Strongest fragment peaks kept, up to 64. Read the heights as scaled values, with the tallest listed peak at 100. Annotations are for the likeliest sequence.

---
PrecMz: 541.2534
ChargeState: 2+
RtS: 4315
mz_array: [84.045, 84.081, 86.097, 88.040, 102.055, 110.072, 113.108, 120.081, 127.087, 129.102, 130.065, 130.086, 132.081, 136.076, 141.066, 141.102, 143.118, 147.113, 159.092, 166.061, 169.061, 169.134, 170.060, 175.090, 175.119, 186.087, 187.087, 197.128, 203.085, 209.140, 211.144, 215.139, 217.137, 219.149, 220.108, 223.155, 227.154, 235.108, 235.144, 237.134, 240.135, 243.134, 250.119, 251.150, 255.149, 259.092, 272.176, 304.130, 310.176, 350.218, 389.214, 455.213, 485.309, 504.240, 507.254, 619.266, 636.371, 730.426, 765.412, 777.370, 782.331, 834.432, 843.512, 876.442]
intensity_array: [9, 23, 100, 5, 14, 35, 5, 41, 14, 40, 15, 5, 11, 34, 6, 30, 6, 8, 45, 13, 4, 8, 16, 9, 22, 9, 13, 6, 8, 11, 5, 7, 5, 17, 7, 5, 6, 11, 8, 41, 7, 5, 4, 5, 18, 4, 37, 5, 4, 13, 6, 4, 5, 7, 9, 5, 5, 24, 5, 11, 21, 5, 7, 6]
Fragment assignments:
  175.119 y1
  389.214 y3
  504.240 y4
  619.266 y5
  782.331 y6
  272.176 a2
  86.097 imm L/I
  88.040 imm D
  136.076 imm Y
  159.092 imm W
Leading candidate: WIYDDVDR (prob. 99%)
Modified residues: none
Calculated mass: 1080.4876 Da
Explained intensity: 31%
Bond coverage: 5 of 7
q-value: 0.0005
Organism: Dicentrarchus labrax

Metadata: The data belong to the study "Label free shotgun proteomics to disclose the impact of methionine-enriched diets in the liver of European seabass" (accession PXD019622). Organism of origin: Dicentrarchus labrax. Sample details: material: liver; time: 85 days of feeding. The enzyme used for digestion was trypsin. Tandem mass spectra were obtained on Q Exactive.